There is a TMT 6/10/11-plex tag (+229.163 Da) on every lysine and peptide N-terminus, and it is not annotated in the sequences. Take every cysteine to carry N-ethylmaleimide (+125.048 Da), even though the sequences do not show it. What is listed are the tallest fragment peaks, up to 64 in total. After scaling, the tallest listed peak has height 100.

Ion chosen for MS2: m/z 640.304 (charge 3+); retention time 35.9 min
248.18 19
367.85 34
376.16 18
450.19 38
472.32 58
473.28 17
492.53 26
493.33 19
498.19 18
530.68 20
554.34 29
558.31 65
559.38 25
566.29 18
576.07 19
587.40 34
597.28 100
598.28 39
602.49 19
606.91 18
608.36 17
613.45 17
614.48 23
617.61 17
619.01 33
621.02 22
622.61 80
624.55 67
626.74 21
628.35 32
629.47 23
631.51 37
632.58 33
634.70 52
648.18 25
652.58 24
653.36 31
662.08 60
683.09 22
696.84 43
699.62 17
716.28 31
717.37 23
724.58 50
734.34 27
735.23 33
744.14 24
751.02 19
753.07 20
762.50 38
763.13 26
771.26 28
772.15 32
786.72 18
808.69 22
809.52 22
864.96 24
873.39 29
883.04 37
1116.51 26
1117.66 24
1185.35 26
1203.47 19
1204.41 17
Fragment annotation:
mz,ion
450.19,y3
597.28,y4
734.34,y5
367.85,y5 2+
1203.47,y9
602.49,y9 2+
724.58,y11 2+
472.32,b2
530.68,b6 2+
1116.51,b7
1185.35,b8
662.08,b9 2+
735.23,b10 2+
808.69,b11 2+
716.28,b4 or y5-H2O
473.28,b2 M+1
598.28,y4 M+1
1117.66,b7 M+1
1204.41,y9 M+1
Best match: NQPFCDGS[Dehydrated]HFFQR (prob. 0.85); alternatively another sequence or form (prob. 0.15)
Modifications: dehydration on S8; Monoisotopic mass: 1917.8783 Da; Cleavages seen: 8 of 12; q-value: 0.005; From protein: CDGSH iron-sulfur domain-containing protein 3, mitochondrial (Cisd3, B1AR13); Location: 77-89; Neutral mass: 1917.890 Da

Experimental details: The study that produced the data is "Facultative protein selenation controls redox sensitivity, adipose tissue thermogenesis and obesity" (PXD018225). The sample material stems from Mus musculus. Digestion of the proteins employed trypsin. MS2 spectra: CID, acquired on LTQ Orbitrap Velos. Fragment masses are of low resolution, good to about 0.5 m/z.